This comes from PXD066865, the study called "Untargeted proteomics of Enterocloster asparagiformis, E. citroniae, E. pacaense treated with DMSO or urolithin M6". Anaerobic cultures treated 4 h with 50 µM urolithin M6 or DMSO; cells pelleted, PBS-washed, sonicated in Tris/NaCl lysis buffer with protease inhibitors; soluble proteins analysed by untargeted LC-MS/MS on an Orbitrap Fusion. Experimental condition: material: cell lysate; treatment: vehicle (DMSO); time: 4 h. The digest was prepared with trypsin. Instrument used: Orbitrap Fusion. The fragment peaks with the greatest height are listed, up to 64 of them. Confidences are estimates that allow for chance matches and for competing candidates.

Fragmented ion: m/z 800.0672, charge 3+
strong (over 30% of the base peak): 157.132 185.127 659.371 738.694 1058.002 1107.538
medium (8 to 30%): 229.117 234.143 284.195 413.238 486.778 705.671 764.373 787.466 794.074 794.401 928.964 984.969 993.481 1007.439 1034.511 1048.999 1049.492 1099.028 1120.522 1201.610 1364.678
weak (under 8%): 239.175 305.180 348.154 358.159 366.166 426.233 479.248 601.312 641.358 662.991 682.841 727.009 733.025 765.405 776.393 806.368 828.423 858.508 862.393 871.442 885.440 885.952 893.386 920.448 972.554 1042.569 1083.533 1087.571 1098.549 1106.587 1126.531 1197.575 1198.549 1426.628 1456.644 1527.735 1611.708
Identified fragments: 157.132 [a2] | 185.127 [b2] | 229.117 [int VE] | 234.143 [y2] | 284.195 [b3] | 305.180 [y3] | 358.159 [int VEE] | 413.238 [b4] | 426.233 [int PGSLA] | 486.778 [y10++] | 601.312 [y12++] | 641.358 [y7-H2O] | 659.371 [y7] | 682.841 [y13++] | 705.671 [y19+++] | 738.694 [y20+++] | 764.373 [y14++] | 787.466 [y8] | 794.074 [prec-H2O+++] | 794.401 [prec-NH3+++] | 806.368 [b14++] | 828.423 [y15++] | 858.508 [y9] | 871.442 [b8] | 885.440 [y16++] | 920.448 [y17-NH3++] | 928.964 [y17++] | 972.554 [y10] | 984.969 [y18-NH3++] | 993.481 [y18++] | 1034.511 [b9] | 1048.999 [y19-H2O++] | 1049.492 [y19-NH3++] | 1058.002 [y19++] | 1087.571 [y11] | 1099.028 [y20-NH3++] | 1107.538 [y20++] | 1126.531 [b21++] | 1197.575 [b10] | 1201.610 [y12] | 1364.678 [y13] | 1426.628 [b12] | 1527.735 [y14] | 1611.708 [b14]
Assignment: AIVEESNKYYNDNAKPGSLASK
Match probability: 0.99
Formula: C104H164N28O37; Precursor error: -0.6 ppm; Bond coverage: 17 of 21; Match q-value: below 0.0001; Neutral mass: 2397.180 Da